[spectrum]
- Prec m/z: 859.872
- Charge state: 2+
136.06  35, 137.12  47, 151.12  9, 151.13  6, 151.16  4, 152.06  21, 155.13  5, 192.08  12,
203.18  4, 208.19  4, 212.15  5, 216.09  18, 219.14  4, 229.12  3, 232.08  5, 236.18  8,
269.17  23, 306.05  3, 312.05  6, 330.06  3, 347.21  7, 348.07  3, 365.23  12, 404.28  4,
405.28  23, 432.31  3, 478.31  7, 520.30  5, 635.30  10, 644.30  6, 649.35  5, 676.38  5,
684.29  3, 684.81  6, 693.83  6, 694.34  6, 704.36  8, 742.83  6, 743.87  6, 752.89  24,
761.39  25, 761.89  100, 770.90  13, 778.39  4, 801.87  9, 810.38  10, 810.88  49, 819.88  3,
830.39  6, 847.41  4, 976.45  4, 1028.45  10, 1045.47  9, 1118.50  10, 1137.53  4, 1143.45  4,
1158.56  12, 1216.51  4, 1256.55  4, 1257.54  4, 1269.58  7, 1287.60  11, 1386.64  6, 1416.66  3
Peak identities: 155.13 (y1+); 212.15 (y2+); 269.17 (y3+); 405.28 (y4+); 520.30 (y5+); 649.35 (y6+); 778.39 (y7+); 236.18 (b2+); 365.23 (b3+); 478.31 (b4+); 137.12 (y1-H2O+); 847.41 (y8-H3PO4+); 976.45 (y9-H3PO4+); 1143.45 (y10-H3PO4+); 1256.55 (y11-H3PO4+); 742.83 (y13-H3PO4++); 347.21 (b3-H2O+); 676.38 (b6-H3PO4+); 208.19 (a2+); 810.88 (precursor-H3PO4++); 1257.54 (y11-H3PO4+ 13C)
Putative peptide: K[Label:13C(6)15N(2)]VELS[Phospho]ES[Phospho]EEDK[Label:13C(6)15N(2)]GGK[Label:13C(6)15N(2)], high, 99%
Modifications: a heavy SILAC label on K1, phosphorylation on S5, phosphorylation on S7, a heavy SILAC label on K11 and a heavy SILAC label on K14 | Chemical formula: C45[13C]18H109N11[15N]6O33P2 | Cleavages seen: 10 of 13 | Protein match: Serine/arginine repetitive matrix protein 1 (SRRM1, Q8IYB3) | Species: Homo sapiens

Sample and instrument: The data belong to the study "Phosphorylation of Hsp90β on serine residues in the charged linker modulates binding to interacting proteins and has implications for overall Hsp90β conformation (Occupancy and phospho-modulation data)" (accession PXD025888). Origin (species): Homo sapiens. Mass spectrometer: Orbitrap Fusion.